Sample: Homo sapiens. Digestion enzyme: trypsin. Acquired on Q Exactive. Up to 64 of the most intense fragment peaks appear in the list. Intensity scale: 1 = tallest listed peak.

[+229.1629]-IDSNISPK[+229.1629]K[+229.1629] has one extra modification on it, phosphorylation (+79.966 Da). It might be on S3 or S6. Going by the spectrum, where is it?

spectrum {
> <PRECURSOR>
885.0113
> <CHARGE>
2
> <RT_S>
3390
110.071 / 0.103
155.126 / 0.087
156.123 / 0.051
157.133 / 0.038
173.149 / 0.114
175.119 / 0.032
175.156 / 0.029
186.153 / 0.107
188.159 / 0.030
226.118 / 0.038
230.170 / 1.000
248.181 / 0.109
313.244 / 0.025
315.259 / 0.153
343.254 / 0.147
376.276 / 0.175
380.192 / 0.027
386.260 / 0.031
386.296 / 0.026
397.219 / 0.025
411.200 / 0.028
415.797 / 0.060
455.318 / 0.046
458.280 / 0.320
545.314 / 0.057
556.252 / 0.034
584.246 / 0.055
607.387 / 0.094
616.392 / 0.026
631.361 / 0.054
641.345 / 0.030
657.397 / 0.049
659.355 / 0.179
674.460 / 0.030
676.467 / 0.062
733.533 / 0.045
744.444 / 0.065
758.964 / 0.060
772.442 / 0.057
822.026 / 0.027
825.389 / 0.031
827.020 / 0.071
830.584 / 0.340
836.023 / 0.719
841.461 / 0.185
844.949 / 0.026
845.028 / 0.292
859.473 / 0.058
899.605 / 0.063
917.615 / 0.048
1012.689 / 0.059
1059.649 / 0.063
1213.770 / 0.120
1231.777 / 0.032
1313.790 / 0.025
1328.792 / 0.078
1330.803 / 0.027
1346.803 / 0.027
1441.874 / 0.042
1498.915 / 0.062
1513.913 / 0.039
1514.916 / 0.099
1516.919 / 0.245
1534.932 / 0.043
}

S6, not S3, is consistent with b3 at 545.314, b4 at 659.355 and b5 at 772.442. The peptide is [+229.1629]-IDSNIS[+79.9663]PK[+229.1629]K[+229.1629]; the site is S6.

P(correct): 99%
Fragment matches:
376.276	y1
733.533	y2
830.584	y3
343.254	b1
458.280	b2
545.314	b3
659.355	b4
772.442	b5
899.605	y4-H3PO4
1012.689	y5-H3PO4
1213.770	y7-H3PO4
607.387	y7-H3PO4++
1328.792	y8-H3PO4
641.345	b4-H2O
841.461	b6-H3PO4
315.259	a1
631.361	a4
744.444	a5
836.023	parent-H3PO4++
455.318	int PK[+229.1629]
230.170	tag ion